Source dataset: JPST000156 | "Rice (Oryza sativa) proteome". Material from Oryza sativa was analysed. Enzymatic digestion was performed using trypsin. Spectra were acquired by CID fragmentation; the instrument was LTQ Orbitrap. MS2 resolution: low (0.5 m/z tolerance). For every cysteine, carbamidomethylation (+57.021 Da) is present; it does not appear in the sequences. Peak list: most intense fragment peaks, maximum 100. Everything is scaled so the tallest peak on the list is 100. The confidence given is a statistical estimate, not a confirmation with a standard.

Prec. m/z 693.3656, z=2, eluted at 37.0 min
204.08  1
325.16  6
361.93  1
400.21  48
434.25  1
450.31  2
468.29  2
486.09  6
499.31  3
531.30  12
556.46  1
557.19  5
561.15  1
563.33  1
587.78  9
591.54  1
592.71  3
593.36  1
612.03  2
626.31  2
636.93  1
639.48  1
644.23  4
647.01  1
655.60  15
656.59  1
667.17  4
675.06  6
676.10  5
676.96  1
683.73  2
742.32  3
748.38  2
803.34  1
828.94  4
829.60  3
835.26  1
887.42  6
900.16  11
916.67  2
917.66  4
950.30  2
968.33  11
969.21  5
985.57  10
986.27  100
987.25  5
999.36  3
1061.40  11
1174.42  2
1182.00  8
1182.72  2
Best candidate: ATTLVASNEVPVQG
Posterior probability: 99%
Monoisotopic mass: 1384.7198 Da
Error: -2.3 ppm
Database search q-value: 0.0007
Explained peaks: 400.21 is y_4, 486.09 is b_5, 499.31 is y_5, 557.19 is b_6, 644.23 is b_7, 742.32 is y_7, 887.42 is b_9, 900.16 is y_9, 968.33 is b_10-H2O, 969.21 is b_10-H2O iso1, 986.27 is b_10, 987.25 is b_10 iso1, 999.36 is y_10